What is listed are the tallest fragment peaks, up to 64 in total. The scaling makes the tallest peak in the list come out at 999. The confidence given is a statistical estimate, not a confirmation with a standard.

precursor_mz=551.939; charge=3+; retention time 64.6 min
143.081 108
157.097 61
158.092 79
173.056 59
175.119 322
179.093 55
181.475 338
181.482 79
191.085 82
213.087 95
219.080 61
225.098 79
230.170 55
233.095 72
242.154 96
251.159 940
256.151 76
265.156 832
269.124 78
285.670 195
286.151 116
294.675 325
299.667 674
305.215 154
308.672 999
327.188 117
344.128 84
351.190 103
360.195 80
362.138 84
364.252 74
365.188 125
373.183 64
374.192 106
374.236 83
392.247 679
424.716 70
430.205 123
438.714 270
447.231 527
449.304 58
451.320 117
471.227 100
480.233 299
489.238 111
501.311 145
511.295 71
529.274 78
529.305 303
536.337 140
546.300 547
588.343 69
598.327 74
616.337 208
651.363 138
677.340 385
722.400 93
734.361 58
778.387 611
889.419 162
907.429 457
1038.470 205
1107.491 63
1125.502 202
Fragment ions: 308.672 b3(2+), 265.156 b2(2+), 392.247 b1, 299.667 b3-H2O(2+), 778.387 y7, 546.300 y5, 447.231 y4, 907.429 y8, 677.340 y6, 175.119 y1, 529.305 b2, 480.233 b6-H2O(2+), 438.714 b5(2+), 616.337 b3, 1038.470 y9, 1125.502 y10, 889.419 y8-H2O, 305.215 whole tag, 501.311 a2, 365.188 b4-H2O(2+), 430.205 y4-NH3, 286.151 y2-NH3, 489.238 b6(2+), 374.192 b4(2+), 344.128 internal MET-H2O, 362.138 internal MET, 191.085 internal SM-CO, 158.092 y1-NH3, 225.098 internal HS, 529.274 y5-NH3, 256.151 b2-H2O(2+), 364.252 a1, 598.327 b3-H2O, 233.095 internal TM, 511.295 b2-H2O, 588.343 a3, 373.183 y3-NH3, 1107.491 y10-H2O, 219.080 internal SM, 157.097 internal VG
Proposed sequence: [TMTpro]-SHSMETMVGSQR
Confidence: very high
Mods: a TMTpro tag on the N-terminus
Intensity explained: 73%
Bonds covered: 9 of 11
Protein match: Rap1 GTPase-activating protein 2 (Rap1gap2, Q5SVL6)
Protein's organism: Mus musculus
Order not fixed by the main ion series: G9-Q11

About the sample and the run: Organisms in this study: Homo sapiens and Mus musculus. The sample: run type: fraction series; material: hippocampus; tmt channels: wild type and Crbn knockout mice (4 each); fraction: 4. The sample was digested using trypsin. Data were collected with HCD fragmentation on Orbitrap Eclipse.